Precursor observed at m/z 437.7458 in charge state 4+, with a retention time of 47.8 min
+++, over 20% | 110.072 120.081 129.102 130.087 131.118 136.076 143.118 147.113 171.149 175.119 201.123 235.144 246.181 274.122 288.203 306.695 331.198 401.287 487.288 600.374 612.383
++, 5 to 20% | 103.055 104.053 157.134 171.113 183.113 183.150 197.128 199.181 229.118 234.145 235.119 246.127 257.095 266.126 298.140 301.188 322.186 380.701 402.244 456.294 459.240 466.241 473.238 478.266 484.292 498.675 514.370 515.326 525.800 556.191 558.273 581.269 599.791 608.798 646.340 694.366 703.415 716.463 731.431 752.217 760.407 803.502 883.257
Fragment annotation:
mz,ion
175.119,y1
288.203,y2
401.287,y3
514.370,y4
716.463,y6
803.502,y7
473.238,b9++
558.273,b11-H2O++
608.798,b12-H2O++
266.126,int(GAH)
322.186,int(AHL)
110.072,Imm-H
120.081,Imm-F
Proposed peptides:
- FGAHLGQPHSTTIIIR 0.90
Modified residues: none; Calculated mass: 1746.9529 Da; Share of listed intensity explained: 26%; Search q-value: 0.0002; Source protein: Integrin beta-4 (ITGB4, P16144); Neutral mass: 1746.954 Da

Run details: Species: Homo sapiens. Conditions of this sample: material: tumor tissue; clinical group: adamantinomatous craniopharyngioma. Digest: trypsin. Instrument: Q Exactive Plus; fragmentation: HCD.